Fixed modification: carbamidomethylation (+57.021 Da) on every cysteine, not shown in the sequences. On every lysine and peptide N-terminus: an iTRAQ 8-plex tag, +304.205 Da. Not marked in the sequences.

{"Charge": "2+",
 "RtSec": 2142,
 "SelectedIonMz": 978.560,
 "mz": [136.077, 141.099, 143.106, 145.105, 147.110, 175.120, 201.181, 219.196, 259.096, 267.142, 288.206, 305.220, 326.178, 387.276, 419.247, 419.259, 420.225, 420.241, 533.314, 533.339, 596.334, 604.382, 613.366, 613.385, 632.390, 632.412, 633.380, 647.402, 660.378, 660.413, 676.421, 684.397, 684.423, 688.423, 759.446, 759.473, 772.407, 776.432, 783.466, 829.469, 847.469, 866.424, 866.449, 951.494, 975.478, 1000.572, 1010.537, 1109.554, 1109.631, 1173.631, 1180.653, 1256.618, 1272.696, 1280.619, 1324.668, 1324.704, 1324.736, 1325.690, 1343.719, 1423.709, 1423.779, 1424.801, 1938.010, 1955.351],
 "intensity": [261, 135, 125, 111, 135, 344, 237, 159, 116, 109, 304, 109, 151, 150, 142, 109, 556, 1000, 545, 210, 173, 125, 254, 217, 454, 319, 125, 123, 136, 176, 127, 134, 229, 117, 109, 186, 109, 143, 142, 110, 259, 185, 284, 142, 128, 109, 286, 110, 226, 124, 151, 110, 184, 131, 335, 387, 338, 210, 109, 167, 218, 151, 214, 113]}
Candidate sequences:
1. DLVGSAYYVAPEVLR | medium, 65%
2. DIVGSAYYVAPEVLR | very low, 30%
These differ only by I and L, which have the same mass.
Measured neutral mass: 1955.105 Da
Assigned peaks under the best match: b1 (420.241); b2 (533.314); b3 (632.390); y12 (1324.704); y1 (175.120); y2 (288.206); b7 (1010.537); imm Y (136.077); b6 (847.469); y5 (613.366); y13 (1423.779); b10-H2O (1325.690); b9 (1272.696); y5-NH3 (596.334); y10 (1180.653); y3 (387.276); b5 (776.432); y7 (783.466); y6 (684.397); b8 (1173.631); b6-H2O (829.469); b10 (1343.719)

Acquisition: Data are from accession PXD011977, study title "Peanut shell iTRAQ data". Sample species: Arachis hypogaea. Experimental condition: run type: fraction series; material: shell; extract: high-pH reversed-phase peptide fraction; itraq channels: mixed treatment conditions. Digestion was done with trypsin. Instrument for these spectra: TripleTOF 5600.